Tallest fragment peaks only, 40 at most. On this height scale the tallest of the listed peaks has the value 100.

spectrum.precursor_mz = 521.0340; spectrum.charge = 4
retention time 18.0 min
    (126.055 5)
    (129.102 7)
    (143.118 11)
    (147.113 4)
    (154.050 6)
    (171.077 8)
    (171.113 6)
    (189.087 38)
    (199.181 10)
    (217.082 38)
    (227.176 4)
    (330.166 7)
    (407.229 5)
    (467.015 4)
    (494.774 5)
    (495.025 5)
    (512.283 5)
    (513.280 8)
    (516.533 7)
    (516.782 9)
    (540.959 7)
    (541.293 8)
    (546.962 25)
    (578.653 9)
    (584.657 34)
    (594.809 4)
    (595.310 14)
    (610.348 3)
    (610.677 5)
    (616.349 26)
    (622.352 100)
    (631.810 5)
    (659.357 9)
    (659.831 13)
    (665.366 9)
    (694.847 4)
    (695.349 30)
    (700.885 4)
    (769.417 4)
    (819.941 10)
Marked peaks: y1-H2O (129.10), y1 (147.11), a2 (189.09), internal-LI-CO (199.18), b2 (217.08), internal-LI (227.18), b3 (330.17), y3 (407.23), y15⁴⁺ (467.02), y12³⁺ (513.28), precursor-H2O⁴⁺ (516.53), precursor-NH3⁴⁺ (516.78), y13³⁺ (546.96), y14³⁺ (584.66), y15³⁺ (622.35), y16³⁺ (665.37), y11²⁺ (700.89), y12²⁺ (769.42), y13²⁺ (819.94)
Match: SELITHQRIHTTEKPYK
Assignment confidence: 99%
Other possibilities: none
Modified residues: none
Chemical formula: C92H149N27O28
Calculated mass: 2080.1065 Da
Precursor error: +0.2 ppm
Matched intensity: 63%
Residues the ladder does not order: Q7-K14, P15-Y16

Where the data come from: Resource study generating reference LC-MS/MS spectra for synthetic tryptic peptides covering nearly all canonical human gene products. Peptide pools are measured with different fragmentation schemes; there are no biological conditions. Conditions of this sample: run type: standard. Tandem mass spectra were obtained by HCD. Material: synthetic peptides.